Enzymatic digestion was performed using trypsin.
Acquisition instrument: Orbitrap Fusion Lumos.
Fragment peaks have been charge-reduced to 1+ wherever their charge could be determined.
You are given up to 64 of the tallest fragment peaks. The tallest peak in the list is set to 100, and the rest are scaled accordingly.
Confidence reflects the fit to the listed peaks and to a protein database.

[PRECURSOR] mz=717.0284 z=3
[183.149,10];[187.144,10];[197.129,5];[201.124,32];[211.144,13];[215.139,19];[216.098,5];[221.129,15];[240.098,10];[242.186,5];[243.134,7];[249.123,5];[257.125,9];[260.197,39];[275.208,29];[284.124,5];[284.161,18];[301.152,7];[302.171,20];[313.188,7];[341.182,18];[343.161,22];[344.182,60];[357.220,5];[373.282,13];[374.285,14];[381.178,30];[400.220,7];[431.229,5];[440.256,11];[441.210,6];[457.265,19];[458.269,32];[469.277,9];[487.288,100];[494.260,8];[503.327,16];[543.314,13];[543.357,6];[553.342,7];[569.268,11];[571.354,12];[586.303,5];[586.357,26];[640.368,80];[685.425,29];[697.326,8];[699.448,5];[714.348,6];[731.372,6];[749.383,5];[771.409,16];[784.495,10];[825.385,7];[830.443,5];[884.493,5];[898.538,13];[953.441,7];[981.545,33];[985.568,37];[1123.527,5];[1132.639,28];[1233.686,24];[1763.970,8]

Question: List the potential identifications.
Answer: SPQQQQQQNTPLMPPADIK, probability 0.99

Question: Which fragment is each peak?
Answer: y2-H2O = 242.186, y2 = 260.197, int(PAD) = 284.124, int(PPAD) = 381.178, b4 = 441.210, int(PPADI) = 494.260, y5 = 543.314, b5 = 569.268, y6 = 640.368, b6 = 697.326, y7 = 771.409, b7 = 825.385, y8 = 884.493, b8 = 953.441, y9 = 981.545

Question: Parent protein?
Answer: Serine/threonine protein kinase KIN1 (KIN1, P13185), residues 46 to 64.

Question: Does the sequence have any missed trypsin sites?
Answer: Zero.

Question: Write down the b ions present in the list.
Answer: b4, b5, b6, b7 and b8.